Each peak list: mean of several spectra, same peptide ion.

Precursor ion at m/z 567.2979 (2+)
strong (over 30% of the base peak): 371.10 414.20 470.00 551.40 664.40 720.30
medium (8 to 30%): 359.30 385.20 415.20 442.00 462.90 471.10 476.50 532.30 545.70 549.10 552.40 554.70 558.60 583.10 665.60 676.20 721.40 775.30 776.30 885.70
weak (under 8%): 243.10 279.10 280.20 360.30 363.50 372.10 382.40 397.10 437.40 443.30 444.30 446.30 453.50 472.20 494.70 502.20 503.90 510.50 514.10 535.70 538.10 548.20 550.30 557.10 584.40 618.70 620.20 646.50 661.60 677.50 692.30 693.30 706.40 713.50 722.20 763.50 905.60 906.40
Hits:
- Q[Gln->pyro-Glu]MQVLHPAAR: 99%
Mods: cyclisation to pyroglutamate on Q1; Formula: C49H80N16O13S; Share of listed intensity explained: 60%
Ion assignments: 243.10 [b2]; 371.10 [b3]; 372.10 [b3 M+1]; 397.10 [y4-NH3]; 414.20 [y4]; 415.20 [y4 M+1]; 470.00 [b4]; 471.10 [b4 M+1]; 551.40 [y5]; 552.40 [y5 M+1]; 558.60 [p-H2O++]; 583.10 [b5]; 664.40 [y6]; 665.60 [y6 M+1]; 720.30 [b6]; 721.40 [b6 M+1]; 763.50 [y7]

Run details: Organism(s): Rattus norvegicus. The data were collected using CID fragmentation. Fragments were measured at unit resolution, so match them within 0.5 m/z.